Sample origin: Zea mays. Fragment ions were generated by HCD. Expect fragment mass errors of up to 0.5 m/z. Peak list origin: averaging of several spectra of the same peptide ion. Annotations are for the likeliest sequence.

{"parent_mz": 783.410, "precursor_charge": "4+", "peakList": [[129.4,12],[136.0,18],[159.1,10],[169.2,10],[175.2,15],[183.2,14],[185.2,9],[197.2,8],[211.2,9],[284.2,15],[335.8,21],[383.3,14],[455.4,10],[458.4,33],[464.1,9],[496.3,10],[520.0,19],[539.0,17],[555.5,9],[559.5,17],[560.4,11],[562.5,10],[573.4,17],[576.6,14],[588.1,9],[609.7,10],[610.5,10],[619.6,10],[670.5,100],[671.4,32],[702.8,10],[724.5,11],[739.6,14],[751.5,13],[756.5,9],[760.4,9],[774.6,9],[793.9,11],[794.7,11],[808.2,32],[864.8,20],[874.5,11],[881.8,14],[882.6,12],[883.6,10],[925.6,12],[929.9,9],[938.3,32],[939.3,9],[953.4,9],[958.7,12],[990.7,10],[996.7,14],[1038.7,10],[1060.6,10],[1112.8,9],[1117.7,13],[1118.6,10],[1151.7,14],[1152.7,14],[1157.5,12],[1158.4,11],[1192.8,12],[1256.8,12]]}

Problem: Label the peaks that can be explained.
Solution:
m/z 175.2: y1
m/z 458.4: y4
m/z 573.4: y5
m/z 670.5: y6
m/z 335.8: y6++
m/z 874.5: y8
m/z 1060.6: y10
m/z 1256.8: y12
m/z 990.7: y19++
m/z 211.2: b2
m/z 496.3: b4
m/z 455.4: b7++
m/z 1038.7: b8
m/z 520.0: b8++
m/z 1151.7: b9
m/z 739.6: b13++
m/z 808.2: b14++
m/z 864.8: b15++
m/z 938.3: b16++
m/z 183.2: a2
m/z 159.1: immonium W
m/z 671.4: y6 M+1

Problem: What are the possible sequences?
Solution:
1) LPWVIYHELPTAGHLFPVADGM[Oxidation]PDAIVR (prob. 99%)

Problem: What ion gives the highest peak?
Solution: m/z 670.5 = y6; the last 6 residues (PDAIVR), charge 1+.

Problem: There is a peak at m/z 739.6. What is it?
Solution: The identity of the m/z 739.6 peak is b13++: the first 13 residues (LPWVIYHELPTAG), charge 2+.

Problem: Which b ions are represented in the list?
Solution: b2, b4, b7, b8, b9, b13, b14, b15 and b16.